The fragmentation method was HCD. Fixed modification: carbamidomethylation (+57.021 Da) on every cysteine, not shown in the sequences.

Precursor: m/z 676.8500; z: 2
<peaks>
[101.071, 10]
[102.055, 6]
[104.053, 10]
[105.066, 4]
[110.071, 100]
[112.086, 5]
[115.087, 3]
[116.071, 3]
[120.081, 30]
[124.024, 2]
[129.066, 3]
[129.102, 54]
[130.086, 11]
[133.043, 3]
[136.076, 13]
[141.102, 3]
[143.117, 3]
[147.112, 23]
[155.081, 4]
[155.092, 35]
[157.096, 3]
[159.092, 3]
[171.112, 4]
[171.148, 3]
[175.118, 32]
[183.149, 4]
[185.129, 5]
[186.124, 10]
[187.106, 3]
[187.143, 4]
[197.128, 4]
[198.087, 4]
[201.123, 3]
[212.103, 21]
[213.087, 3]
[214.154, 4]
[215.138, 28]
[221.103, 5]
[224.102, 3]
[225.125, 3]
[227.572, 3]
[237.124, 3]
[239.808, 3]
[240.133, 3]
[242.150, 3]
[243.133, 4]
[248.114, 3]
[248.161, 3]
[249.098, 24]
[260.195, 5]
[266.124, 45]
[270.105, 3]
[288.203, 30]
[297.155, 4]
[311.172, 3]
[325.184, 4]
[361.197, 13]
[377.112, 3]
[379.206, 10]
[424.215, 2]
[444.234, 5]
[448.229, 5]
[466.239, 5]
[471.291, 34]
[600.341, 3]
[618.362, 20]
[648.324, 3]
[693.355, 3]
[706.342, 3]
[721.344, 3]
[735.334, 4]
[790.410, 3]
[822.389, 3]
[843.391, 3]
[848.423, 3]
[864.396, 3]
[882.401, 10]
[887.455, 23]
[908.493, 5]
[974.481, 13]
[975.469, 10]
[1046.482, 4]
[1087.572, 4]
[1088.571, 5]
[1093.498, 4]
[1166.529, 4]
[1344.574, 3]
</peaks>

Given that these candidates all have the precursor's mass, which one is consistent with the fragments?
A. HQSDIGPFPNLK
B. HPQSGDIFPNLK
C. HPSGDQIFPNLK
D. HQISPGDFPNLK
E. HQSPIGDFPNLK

Answer: D
Counting the matched b and y ions gives 9 for A, 7 for B, 7 for C, 15 for D and 10 for E.

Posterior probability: 99%
What each peak is:
ion	m/z
imm Q	101.071
imm H	110.071
imm F	120.081
y1-H2O	129.102
y1-NH3	130.086
y1	147.112
int(PG)	155.081
int(IS)	201.123
int(PN)	212.103
int(QI-CO)	214.154
int(QI)	242.150
b2-H2O	248.114
b2-NH3	249.098
y2	260.195
b2	266.124
int(PGD)	270.105
int(PNL)	325.184
b3-H2O	361.197
b3	379.206
y8^2+	444.234
b4-H2O	448.229
b4	466.239
y4	471.291
y5	618.362
b7	735.334
y7	790.410
b8-H2O	864.396
b8	882.401
y8	887.455
y9	974.481
y10	1087.572
y10 isotope	1088.571
b10	1093.498